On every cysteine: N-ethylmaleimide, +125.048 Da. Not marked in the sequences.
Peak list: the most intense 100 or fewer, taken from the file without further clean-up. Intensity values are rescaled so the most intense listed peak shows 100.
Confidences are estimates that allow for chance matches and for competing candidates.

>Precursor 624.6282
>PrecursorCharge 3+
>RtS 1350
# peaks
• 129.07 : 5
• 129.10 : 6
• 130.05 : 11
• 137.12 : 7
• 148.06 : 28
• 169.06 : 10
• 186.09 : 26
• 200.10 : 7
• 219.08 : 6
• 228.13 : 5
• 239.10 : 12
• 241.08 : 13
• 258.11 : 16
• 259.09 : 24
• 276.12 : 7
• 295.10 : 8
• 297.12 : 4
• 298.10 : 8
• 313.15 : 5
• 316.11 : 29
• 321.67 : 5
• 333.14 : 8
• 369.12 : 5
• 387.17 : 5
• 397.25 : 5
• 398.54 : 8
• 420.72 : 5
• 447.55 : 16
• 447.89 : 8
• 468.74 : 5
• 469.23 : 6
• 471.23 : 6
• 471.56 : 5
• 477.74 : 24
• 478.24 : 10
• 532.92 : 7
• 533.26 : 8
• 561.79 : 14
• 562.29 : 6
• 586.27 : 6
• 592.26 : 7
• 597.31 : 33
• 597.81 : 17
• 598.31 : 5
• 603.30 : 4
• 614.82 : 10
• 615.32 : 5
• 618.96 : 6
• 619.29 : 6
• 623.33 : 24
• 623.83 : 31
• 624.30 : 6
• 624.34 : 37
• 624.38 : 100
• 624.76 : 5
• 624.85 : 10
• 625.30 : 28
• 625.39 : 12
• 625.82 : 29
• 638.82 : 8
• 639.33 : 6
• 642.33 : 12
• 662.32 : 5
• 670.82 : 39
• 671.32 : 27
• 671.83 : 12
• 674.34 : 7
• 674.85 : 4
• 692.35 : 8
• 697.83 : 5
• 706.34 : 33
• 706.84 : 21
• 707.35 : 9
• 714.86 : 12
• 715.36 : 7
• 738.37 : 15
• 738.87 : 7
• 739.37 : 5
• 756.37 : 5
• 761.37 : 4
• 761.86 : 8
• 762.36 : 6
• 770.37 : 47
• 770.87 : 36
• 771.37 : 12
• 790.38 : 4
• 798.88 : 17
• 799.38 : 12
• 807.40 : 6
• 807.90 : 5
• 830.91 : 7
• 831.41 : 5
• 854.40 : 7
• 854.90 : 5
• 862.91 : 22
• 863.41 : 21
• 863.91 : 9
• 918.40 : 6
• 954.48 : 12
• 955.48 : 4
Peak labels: y1 (148.06); y2 (276.12); y3 (333.14); y9 (918.40); b6 (642.33); b6(2+) (321.67); b8(2+) (420.72); b9 (954.48); b9(2+) (477.74); b11(2+) (561.79); b12(2+) (597.31); b13(2+) (670.82); b14(2+) (706.34); b15(2+) (770.37); b16(2+) (798.88); b17(2+) (862.91); y1-H2O (130.05); y2-H2O (258.11); y2-NH3 (259.09); y3-NH3 (316.11); b9-H2O(2+) (468.74); b9-NH3(2+) (469.23); b13-NH3(2+) (662.32); b14-NH3(2+) (697.83); b15-H2O(2+) (761.37); b15-NH3(2+) (761.86); b17-NH3(2+) (854.40); precursor-NH3(3+) (618.96); internal QG (186.09); internal AQ (200.10); internal AM[Oxidation] (219.08); internal PTN (313.15); internal PAAM[Oxidation] (387.17); internal PAAM[Oxidation]AQ (586.27); b9(2+) 13C (478.24); b11(2+) 13C (562.29); b12(2+) 13C (597.81); b12(2+) 13C2 (598.31); precursor-NH3(3+) 13C (619.29); b13(2+) 13C (671.32); b13(2+) 13C2 (671.83); b14(2+) 13C (706.84); b14(2+) 13C2 (707.35); b15-NH3(2+) 13C (762.36); b15(2+) 13C (770.87); b15(2+) 13C2 (771.37); b16(2+) 13C (799.38); b17-NH3(2+) 13C (854.90); b17(2+) 13C (863.41); b17(2+) 13C2 (863.91); b9 13C (955.48)
Ranking:
- KRGGNEPTNPAAM[Oxidation]AQGQE (confidence 0.99)
Mass error: +1.9 ppm | Matched intensity: 56% | Backbone bonds with an ion: 10 of 17 | Protein: T-complex protein 1 subunit gamma (CCT3, P48605) | Protein positions: 527-544 | Neutral mass: 1870.863 Da | Residues the ladder does not order: K1-E6, P7-T8, P10-A11

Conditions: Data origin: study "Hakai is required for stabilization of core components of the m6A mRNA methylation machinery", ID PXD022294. Species: Drosophila melanogaster. Sample conditions: strain: S2R+; material: cells; silac mix: Hakai knockdown (heavy) vs lacZ control knockdown (light), forward. Enzyme: trypsin. Recorded with HCD fragmentation (instrument: Q Exactive Plus).